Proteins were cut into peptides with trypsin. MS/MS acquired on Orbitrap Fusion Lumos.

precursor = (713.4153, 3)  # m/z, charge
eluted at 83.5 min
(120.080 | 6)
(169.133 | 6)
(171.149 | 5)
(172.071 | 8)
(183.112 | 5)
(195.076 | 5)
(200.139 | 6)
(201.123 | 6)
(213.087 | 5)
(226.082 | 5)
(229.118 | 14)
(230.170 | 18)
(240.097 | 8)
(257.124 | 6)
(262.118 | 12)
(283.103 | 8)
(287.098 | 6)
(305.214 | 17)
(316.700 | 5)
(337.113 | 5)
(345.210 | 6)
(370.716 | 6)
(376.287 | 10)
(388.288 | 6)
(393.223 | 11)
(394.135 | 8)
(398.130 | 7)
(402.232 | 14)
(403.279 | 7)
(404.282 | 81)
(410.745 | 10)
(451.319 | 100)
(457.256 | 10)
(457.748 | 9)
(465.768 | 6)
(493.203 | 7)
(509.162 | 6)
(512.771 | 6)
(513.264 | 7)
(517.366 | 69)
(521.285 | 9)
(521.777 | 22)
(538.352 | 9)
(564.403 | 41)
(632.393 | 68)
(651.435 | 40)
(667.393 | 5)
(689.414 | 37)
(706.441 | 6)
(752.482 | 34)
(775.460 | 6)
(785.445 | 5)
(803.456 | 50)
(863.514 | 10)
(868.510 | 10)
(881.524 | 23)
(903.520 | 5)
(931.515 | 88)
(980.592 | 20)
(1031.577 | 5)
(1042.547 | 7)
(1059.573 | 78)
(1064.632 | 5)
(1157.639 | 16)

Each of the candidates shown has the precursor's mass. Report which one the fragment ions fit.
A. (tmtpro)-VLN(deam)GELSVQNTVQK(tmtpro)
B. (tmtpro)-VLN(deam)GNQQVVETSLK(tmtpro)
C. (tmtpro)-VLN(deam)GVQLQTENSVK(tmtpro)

B, peptide (tmtpro)-VLN(deam)GNQQVVETSLK(tmtpro).

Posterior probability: 99%
Peak annotations:
internal-GN 172.071
internal-SL-H2O 183.112
internal-SL 201.123
internal-LN(deam) 229.118
internal-QQ 257.124
internal-N(deam)GN 287.098
intact tag 305.214
a_1 376.287
b_1 404.282
y_1 451.319
b_2 517.366
y_2 564.403
b_3 632.393
y_3 651.435
b_4 689.414
y_4 752.482
a_5 775.460
b_5-H2O 785.445
b_5 803.456
y_5-H2O 863.514
y_5 881.524
a_6 903.520
b_6 931.515
y_6 980.592
a_7 1031.577
b_7-NH3 1042.547
b_7 1059.573